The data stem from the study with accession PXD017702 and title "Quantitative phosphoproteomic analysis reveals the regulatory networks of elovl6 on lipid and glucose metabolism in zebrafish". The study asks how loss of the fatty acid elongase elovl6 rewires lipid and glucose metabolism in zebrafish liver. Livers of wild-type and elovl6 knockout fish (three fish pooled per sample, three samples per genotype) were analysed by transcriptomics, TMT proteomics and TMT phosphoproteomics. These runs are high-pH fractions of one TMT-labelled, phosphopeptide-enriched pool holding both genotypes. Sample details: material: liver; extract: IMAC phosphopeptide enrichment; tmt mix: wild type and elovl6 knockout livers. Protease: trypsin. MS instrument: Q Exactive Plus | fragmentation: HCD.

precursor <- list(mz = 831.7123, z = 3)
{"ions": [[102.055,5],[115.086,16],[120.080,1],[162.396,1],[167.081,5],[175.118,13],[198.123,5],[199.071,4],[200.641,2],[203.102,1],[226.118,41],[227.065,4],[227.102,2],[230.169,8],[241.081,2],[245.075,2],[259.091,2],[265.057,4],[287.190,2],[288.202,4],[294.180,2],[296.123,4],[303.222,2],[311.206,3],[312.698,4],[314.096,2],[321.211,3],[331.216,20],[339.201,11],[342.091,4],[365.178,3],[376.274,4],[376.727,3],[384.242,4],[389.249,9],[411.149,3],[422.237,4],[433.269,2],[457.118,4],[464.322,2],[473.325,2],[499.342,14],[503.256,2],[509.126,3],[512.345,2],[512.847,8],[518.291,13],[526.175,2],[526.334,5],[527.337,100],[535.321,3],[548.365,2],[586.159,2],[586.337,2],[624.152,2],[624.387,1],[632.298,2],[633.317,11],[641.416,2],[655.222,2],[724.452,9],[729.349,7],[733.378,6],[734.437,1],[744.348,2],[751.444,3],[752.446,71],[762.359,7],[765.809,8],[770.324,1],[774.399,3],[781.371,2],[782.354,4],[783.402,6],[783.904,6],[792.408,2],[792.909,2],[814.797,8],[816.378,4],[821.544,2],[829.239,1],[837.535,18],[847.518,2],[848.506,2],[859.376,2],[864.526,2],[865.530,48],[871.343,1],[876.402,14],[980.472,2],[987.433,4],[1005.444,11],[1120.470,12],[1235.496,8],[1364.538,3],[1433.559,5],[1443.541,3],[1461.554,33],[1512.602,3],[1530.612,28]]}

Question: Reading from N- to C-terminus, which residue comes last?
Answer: R, arginine.

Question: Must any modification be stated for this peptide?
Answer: Yes, it bears a TMT 6/10/11-plex tag on the N-terminus and phosphorylation on S8.

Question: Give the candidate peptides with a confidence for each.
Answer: [TMT6plex]-TPVPQLPS[Phospho]EDDENEDETLR
Reliability: almost certain

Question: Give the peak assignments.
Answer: 102.055 Imm-E | 175.118 y1 | 198.123 int PQ-CO | 226.118 int PQ | 227.065 int ED-H2O | 230.169 intact tag | 245.075 int ED | 265.057 int PS[Phospho] | 288.202 y2 | 294.180 int PVP | 303.222 a1 | 331.216 b1 | 339.201 int PQL | 389.249 y3 | 422.237 int PVPQ | 499.342 a3 | 509.126 int PS[Phospho]ED | 518.291 y4 | 527.337 b3 | 535.321 int PVPQL | 624.152 int PS[Phospho]EDD | 624.387 b4 | 633.317 y5 | 724.452 a5 | 734.437 b5-H2O | 744.348 y6-H2O | 752.446 b5 | 762.359 y6 | 765.809 y13-H3PO4(2+) | 814.797 y13(2+) | 837.535 a6 | 847.518 b6-H2O | 848.506 b6-NH3 | 859.376 y7-NH3 | 865.530 b6 | 871.343 y14(2+) | 876.402 y7 | 987.433 y8-H2O | 1005.444 y8 | 1120.470 y9 | 1235.496 y10 | 1364.538 y11 | 1433.559 y12-H3PO4 | 1530.612 y13-H3PO4

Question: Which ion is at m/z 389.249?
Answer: Ion y3 is the peak at m/z 389.249: the last 3 residues (TLR), charge 1+.

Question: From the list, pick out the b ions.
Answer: b1, b3, b4, b5 and b6.